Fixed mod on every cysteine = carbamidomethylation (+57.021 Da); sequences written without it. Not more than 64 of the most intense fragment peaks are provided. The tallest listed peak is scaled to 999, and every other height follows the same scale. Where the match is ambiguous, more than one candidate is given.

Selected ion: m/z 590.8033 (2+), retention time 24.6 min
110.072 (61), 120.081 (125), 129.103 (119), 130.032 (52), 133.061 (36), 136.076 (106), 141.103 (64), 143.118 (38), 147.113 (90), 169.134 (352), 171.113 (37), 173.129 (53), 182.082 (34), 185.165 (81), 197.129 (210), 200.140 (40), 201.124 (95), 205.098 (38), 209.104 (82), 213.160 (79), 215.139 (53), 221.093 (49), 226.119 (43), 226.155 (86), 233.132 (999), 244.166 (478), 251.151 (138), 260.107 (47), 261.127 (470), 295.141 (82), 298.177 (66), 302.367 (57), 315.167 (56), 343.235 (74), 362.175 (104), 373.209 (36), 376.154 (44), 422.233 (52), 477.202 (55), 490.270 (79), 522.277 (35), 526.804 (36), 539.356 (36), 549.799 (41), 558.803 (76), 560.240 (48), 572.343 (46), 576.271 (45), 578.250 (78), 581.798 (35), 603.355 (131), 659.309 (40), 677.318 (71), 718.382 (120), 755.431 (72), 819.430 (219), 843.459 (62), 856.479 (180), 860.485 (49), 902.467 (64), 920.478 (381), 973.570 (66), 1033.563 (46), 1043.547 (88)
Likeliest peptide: M(ox)LTTDIM(ox)VPK 99%
Theoretical neutral mass: 1179.5879 Da; Precursor error: +3.5 ppm; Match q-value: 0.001; Measured neutral mass: 1179.592 Da; Residues the ladder does not order: none
Peaks accounted for: y1 = 147.113; y2 = 244.166; y3 = 343.235; y4 = 490.270; y5 = 603.355; y6 = 718.382; y7 = 819.430; y8 = 920.478; y9 = 1033.563; b2 = 261.127; b3 = 362.175; b5 = 578.250; y1-H2O = 129.103; y2-H2O = 226.155; y5-CH4SO = 539.356; y7-CH4SO = 755.431; y8-CH4SO = 856.479; y8-H2O = 902.467; b2-CH4SO = 197.129; b3-CH4SO = 298.177; b5-H2O = 560.240; a2 = 233.132; parent-CH4SO++ = 558.803; parent-H2O++ = 581.798; internal-LT = 215.139; internal-DIM(ox) = 376.154; internal-TDIM(ox) = 477.202

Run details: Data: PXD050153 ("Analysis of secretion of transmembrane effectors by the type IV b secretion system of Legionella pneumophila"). The sample analysed here came from Legionella pneumophila. Digest: trypsin. Measured on Q Exactive (HCD).